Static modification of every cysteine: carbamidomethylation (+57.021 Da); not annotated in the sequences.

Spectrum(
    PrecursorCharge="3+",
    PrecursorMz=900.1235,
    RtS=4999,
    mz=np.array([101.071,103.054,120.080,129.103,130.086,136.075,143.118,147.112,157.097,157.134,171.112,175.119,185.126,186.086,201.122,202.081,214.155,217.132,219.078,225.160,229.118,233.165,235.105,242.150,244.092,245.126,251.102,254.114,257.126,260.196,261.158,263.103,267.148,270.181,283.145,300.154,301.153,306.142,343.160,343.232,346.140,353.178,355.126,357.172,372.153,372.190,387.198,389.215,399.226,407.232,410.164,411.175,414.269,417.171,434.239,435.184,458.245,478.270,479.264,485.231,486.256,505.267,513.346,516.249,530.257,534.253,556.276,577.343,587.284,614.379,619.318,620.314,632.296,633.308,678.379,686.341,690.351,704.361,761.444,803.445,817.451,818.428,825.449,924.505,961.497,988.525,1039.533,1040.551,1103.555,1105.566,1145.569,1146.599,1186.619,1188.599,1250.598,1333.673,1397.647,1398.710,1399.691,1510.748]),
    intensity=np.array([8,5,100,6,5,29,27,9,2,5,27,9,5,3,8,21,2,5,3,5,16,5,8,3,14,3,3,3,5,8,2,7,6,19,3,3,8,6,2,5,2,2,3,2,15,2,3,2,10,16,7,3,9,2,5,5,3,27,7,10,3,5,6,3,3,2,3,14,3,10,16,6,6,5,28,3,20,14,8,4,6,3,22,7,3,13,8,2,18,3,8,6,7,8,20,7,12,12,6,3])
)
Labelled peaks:
mz,ion
147.11,y1+ +K
260.20,y2+ +I
407.23,y3+ +M[+15.9949]
478.27,y4+ +A
577.34,y5+ +V
678.38,y6+ +T
825.45,y7+ +F
988.53,y8+ +Y
1103.56,y9+ +D
1250.60,y10+ +F
1510.75,y12+ +LF
171.11,b2+ +GI
270.18,b3+ +V
399.23,b4+ +E
486.26,b5+ +S
704.36,b7+ +FA
817.45,b8+ +I
1188.60,b11+ +DQQ
129.10,y1-H2O+
130.09,y1-NH3+
343.23,y3-CH4SO+
414.27,y4-CH4SO+
1186.62,y10-CH4SO+
690.35,y11-H2O++
686.34,b7-H2O+
143.12,a2+
201.12,int. TV
214.16,int. QL-CO
219.08,int. AM[+15.9949]
229.12,int. VE
233.17,int. LF-CO
242.15,int. QL
244.09,int. DQ
257.13,int. QQ
261.16,int. LF
263.10,int. FD
300.15,int. AID
372.15,int. DQQ
389.22,int. QLF
435.18,int. ESFA
101.07,imm(Q)
120.08,imm(F)
136.08,imm(Y)
Candidate: GIVESFAIDQQLFFDYFTVAM[+15.9949]IK
Est. probability: 99%
Calculated mass: 2697.3400 Da
Precursor mass error: +3.2 ppm
Explained intensity: 65%
Bonds covered: 17 of 22
Residues whose order the peaks leave open: G1-I2, F6-A7, D9-Q11, L12-F13

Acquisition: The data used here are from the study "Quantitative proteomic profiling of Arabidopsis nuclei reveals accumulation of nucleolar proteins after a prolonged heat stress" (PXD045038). Sampled organism(s): Arabidopsis thaliana. Experimental condition: strain: Col-0; material: seedling nuclei; time: 15-day-old seedlings; medium: MS medium with 1% sucrose; extract: nuclear protein extract. Enzymatic digestion was performed using trypsin. Measured on Q Exactive Plus.